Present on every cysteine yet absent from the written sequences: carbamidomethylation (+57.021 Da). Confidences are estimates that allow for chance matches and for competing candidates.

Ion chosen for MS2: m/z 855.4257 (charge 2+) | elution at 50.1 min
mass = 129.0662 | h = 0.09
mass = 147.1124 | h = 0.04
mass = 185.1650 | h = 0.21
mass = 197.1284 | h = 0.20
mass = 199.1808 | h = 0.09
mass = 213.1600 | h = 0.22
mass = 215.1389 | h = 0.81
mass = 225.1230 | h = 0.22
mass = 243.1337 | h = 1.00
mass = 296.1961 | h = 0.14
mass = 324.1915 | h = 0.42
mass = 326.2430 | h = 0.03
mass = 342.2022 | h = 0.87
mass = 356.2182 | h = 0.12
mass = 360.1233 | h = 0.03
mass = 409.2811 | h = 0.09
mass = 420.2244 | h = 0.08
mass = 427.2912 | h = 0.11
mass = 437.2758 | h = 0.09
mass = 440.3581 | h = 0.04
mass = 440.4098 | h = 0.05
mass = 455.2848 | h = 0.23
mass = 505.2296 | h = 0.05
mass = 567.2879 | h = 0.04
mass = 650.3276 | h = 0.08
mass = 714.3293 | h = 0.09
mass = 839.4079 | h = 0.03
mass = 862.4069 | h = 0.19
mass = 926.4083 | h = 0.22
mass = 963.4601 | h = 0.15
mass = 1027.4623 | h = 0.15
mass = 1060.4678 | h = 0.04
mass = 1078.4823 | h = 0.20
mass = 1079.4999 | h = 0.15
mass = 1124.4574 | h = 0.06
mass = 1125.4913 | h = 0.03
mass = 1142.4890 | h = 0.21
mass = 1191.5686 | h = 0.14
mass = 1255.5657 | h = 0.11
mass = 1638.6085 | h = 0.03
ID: EIVIIDTPDM[Oxidation]FSWK (firm, 99%)
Modifications: oxidation on M10
Formula: C79H120N16O24S
Matched intensity: 85%
Backbone bonds with an ion: 10 of 13
Protein: GTPase IMAP family member 2 (GIMAP2, Q9UG22)
Organism: Homo sapiens
Observed mass: 1708.837 Da
Explained peaks:
* 243.1337 = b2
* 342.2022 = b3
* 215.1389 = a2
* 324.1915 = b3-H2O
* 455.2848 = b4
* 225.1230 = b2-H2O
* 213.1600 = int IV
* 926.4083 = y7
* 185.1650 = int IV-CO
* 1142.4890 = y9
* 1078.4823 = y9-CH4SO
* 862.4069 = y7-CH4SO
* 1027.4623 = y8
* 963.4601 = y8-CH4SO
* 1191.5686 = y10-CH4SO
* 427.2912 = a4
* 1255.5657 = y10
* 714.3293 = y5
* 437.2758 = b4-H2O
* 420.2244 = y3
* 650.3276 = y5-CH4SO
* 1124.4574 = y9-H2O
* 505.2296 = y8-H2O 2+
* 567.2879 = y4
* 147.1124 = y1
* 360.1233 = int PDM[Oxidation]
* 326.2430 = int IVI

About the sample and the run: Sample organism: Homo sapiens. Proteins were digested with trypsin. The fragments were produced by HCD.